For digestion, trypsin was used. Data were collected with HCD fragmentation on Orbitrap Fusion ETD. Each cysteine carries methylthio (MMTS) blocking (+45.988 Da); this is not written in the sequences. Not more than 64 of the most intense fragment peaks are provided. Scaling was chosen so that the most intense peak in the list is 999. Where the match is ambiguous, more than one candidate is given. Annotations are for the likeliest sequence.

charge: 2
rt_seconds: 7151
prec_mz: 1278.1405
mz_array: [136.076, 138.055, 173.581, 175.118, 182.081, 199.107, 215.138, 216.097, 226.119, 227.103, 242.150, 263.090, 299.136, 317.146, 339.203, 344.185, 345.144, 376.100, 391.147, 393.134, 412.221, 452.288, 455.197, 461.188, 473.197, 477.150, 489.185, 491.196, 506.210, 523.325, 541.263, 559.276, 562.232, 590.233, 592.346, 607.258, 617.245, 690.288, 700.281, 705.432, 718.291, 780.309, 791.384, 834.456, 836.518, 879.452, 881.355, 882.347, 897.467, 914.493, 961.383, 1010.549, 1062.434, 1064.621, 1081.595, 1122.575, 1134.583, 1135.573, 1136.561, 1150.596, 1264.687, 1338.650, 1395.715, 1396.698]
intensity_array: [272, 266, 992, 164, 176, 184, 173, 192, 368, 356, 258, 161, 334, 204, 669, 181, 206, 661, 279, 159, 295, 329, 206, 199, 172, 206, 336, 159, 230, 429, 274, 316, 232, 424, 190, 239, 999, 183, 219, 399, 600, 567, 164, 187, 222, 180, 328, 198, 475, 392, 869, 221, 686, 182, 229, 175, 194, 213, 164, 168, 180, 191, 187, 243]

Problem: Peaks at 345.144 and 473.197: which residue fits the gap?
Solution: Observed difference: 128.053. Matching residue: glutamine (Q). Residue mass: 128.059.

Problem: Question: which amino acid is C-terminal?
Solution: Tyrosine, symbol Y.

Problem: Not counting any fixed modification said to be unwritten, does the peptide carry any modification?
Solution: None to report.

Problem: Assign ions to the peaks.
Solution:
182.081,y1
345.144,y2
473.197,y3
961.383,y7
1062.434,y8
216.097,b2
317.146,b3
559.276,b5
897.467,b8
1010.549,b9
1081.595,b10
299.136,b3-H2O
412.221,b4-H2O
541.263,b5-H2O
879.452,b8-H2O
1150.596,b11-H2O
1264.687,b12-NH3
339.203,internal PQI
376.100,internal PEC
391.147,internal CLQ
452.288,internal PQIL
477.150,internal TPEC
489.185,internal PECL
523.325,internal PQILA
617.245,internal PECLQ
780.309,internal PECLQY
136.076,imm. Y

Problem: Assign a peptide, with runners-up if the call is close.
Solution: SQTLEPQILASILVTPECLQYY - 0.99

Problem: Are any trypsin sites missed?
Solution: Count: 0.

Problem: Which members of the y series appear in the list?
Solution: y1, y2, y3, y7 and y8.